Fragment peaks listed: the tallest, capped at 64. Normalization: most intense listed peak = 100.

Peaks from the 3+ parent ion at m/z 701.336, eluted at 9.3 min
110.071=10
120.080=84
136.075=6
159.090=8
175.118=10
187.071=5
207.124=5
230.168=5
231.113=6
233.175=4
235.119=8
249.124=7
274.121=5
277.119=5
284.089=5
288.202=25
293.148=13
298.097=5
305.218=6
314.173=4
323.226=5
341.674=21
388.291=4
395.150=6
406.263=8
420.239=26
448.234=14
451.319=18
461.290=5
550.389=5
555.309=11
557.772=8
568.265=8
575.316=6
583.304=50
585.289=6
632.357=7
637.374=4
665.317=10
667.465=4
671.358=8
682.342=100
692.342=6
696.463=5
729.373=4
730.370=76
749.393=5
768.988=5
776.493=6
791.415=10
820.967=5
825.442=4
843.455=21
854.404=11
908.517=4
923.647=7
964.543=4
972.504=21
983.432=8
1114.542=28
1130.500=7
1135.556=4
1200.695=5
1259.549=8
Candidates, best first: {"(+304.21)-DYFLEFEGDPHC(+57.02)LR": 0.99}
PTMs: a TMTpro tag on the N-terminus and carbamidomethylation on C12 | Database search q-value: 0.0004 | From protein: Guanine nucleotide-binding protein subunit alpha-13 (GNA13, Q14344) | Residues: 307-320 | Organism: Homo sapiens | Order not fixed by the main ion series: E7-D9
What each peak is:
110.071=10 H immonium
120.080=84 F immonium
136.075=6 Y immonium
159.090=8 unknown
175.118=10 y1
187.071=5 int(EG)
207.124=5 int(PH-CO)
230.168=5 unknown
231.113=6 unknown
233.175=4 unknown
235.119=8 int(PH)
249.124=7 int(EF-CO)
274.121=5 int(C(+57.02)L)
277.119=5 int(EF)
284.089=5 unknown
288.202=25 y2
293.148=13 y4++
298.097=5 int(HC(+57.02))
305.218=6 unknown
314.173=4 unknown
323.226=5 unknown
341.674=21 y5++
388.291=4 unknown
395.150=6 int(PHC(+57.02))
406.263=8 unknown
420.239=26 b1
448.234=14 y3
451.319=18 unknown
461.290=5 unknown
550.389=5 unknown
555.309=11 a2
557.772=8 unknown
568.265=8 y4-NH3
575.316=6 unknown
583.304=50 b2
585.289=6 y4
632.357=7 unknown
637.374=4 unknown
665.317=10 y5-NH3
667.465=4 unknown
671.358=8 unknown
682.342=100 y5
692.342=6 unknown
696.463=5 unknown
729.373=4 unknown
730.370=76 b3
749.393=5 unknown
768.988=5 unknown
776.493=6 unknown
791.415=10 unknown
820.967=5 unknown
825.442=4 b4-H2O
843.455=21 b4
854.404=11 unknown
908.517=4 unknown
923.647=7 unknown
964.543=4 unknown
972.504=21 b5
983.432=8 y8
1114.542=28 unknown
1130.500=7 y9
1135.556=4 unknown
1200.695=5 unknown
1259.549=8 y10

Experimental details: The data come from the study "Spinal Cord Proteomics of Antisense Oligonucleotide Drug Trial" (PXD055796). This sample is of Homo sapiens origin. Urea lysis, LysC/trypsin digestion, HLB desalting, TMT labelling with a pooled internal standard per batch, high-pH reversed-phase offline fractionation, nano C18 180-min gradient, data-dependent HCD MS/MS on Orbitrap Astral. Conditions of this sample: run type: fraction series; material: spinal cord tissue; extract: high-pH reversed-phase peptide fraction; fraction: 58. Protease for the digest: trypsin. Mass spectrometer: Orbitrap Astral. Fragmentation method: HCD.